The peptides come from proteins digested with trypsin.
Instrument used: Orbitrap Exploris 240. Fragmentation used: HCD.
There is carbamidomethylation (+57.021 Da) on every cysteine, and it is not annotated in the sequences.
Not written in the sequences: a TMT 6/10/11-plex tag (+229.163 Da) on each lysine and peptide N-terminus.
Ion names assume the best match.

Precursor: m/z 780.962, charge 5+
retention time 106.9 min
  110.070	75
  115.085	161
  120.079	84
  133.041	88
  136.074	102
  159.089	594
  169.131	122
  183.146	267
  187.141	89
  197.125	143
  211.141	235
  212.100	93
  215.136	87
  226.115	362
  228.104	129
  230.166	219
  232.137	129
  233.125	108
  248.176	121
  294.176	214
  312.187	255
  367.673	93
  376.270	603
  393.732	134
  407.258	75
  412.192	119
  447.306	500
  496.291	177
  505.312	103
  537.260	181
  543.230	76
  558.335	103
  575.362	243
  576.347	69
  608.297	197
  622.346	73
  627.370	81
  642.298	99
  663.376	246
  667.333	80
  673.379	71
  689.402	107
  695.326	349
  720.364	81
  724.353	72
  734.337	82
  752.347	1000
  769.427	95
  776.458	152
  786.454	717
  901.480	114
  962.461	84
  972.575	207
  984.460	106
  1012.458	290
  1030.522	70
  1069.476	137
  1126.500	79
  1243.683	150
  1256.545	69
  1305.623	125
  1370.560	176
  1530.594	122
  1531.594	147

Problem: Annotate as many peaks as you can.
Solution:
* 752.347 = b5
* 786.454 = y5
* 376.270 = y1
* 159.089 = immonium W
* 447.306 = y2
* 226.115 = int PQ
* 695.326 = b4
* 1012.458 = b7
* 183.146 = int PI-CO
* 312.187 = int PIT
* 575.362 = y3
* 211.141 = int PI
* 230.166 = whole tag
* 294.176 = int PIT-H2O
* 608.297 = b3
* 537.260 = b2
* 1370.560 = b11
* 1531.594 = b12 M+1
* 197.125 = int VP
* 1069.476 = b8
* 393.732 = y5^2
* 1305.623 = y10
* 169.131 = int VP-CO
* 1530.594 = b12
* 412.192 = int PQW
* 901.480 = y6
* 689.402 = y4
* 984.460 = a7
* 558.335 = y3-NH3
* 136.074 = immonium Y
* 642.298 = int PQWMV
* 769.427 = y5-NH3
* 212.100 = int PN
* 187.141 = int IT-CO
* 133.041 = immonium C(cam)
* 215.136 = int IT
* 120.079 = immonium F
* 734.337 = b5-H2O
* 667.333 = a4
* 1126.500 = b9
* 543.230 = int PQWM
* 724.353 = a5
* 1030.522 = y7

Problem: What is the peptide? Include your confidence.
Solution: FCASGPYGGEDCPQWMVPITISTSEDPNQAK - secure

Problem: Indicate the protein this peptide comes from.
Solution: Puromycin-sensitive aminopeptidase (Npepps, Q11011), residues 527 to 557.